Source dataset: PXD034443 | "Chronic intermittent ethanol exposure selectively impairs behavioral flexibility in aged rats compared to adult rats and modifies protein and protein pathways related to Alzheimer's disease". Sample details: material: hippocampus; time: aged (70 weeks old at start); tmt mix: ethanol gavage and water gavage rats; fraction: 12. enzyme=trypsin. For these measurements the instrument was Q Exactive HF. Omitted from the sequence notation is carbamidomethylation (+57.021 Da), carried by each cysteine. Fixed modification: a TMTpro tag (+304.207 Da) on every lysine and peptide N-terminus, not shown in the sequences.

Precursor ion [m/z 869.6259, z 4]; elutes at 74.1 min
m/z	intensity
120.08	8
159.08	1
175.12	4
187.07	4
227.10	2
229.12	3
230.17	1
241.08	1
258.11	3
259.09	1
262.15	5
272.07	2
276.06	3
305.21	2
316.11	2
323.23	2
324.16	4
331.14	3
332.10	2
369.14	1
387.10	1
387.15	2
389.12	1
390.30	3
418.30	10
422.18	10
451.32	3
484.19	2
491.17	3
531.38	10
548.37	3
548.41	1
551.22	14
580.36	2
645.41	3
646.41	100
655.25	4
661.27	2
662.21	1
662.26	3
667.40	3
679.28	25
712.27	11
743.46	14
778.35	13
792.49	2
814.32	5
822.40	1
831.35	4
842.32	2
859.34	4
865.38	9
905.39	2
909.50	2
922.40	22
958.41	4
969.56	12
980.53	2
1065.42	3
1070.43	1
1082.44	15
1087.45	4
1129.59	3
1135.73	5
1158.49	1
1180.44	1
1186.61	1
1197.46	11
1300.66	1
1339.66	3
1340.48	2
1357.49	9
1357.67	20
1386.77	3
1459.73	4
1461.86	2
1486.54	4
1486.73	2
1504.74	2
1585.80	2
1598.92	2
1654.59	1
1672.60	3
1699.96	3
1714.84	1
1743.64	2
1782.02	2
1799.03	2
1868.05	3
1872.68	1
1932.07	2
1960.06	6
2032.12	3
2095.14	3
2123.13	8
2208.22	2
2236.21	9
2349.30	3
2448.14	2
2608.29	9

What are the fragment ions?
175.12	y1
262.15	y2
422.18	y3
551.22	y4
679.28	y5
778.35	y6
865.38	y7
922.40	y8
1082.44	y9
1197.46	y10
1357.49	y11
1486.54	y12
1672.60	y14
1743.64	y15
1872.68	y16
418.30	b1
531.38	b2
646.41	b3
743.46	b4
969.56	b6
1129.59	b7
1186.61	b8
1300.66	b9
1357.67	b10
1504.74	b11
661.27	y5-H2O
662.26	y5-NH3
331.14	y5-H2O²⁺
905.39	y8-NH3
1180.44	y10-NH3
1340.48	y11-NH3
1654.59	y14-H2O
1339.66	b10-H2O
1486.73	b11-H2O
1585.80	b12-H2O
1714.84	b13-H2O
390.30	a1
159.08	int(GE-CO)
187.07	int(GE)
227.10	int(PE)
229.12	int(LD)
241.08	int(EE-H2O)
258.11	int(QE)
259.09	int(EE)
276.06	int(CD)
316.11	int(GEE)
324.16	int(PPE)
332.10	int(CGN)
387.15	int(EAGE)
389.12	int(CGNG)
484.19	int(PPEC)
655.25	int(PPECGN)
120.08	imm(F)
305.21	cleaved tag

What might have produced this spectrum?
LLDPPECGNGFVEAGEECDCGSVQECSR
Posterior probability: 99%

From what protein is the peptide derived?
ADAM metallopeptidase domain 11 (Adam11, D4A6U1), residues 406 to 433.

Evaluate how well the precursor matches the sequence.
Calculated m/z: 869.6262; error: -0.3 ppm.

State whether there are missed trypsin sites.
No missed sites.

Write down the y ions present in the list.
y1, y2, y3, y4, y5, y6, y7, y8, y9, y10, y11, y12, y14, y15 and y16.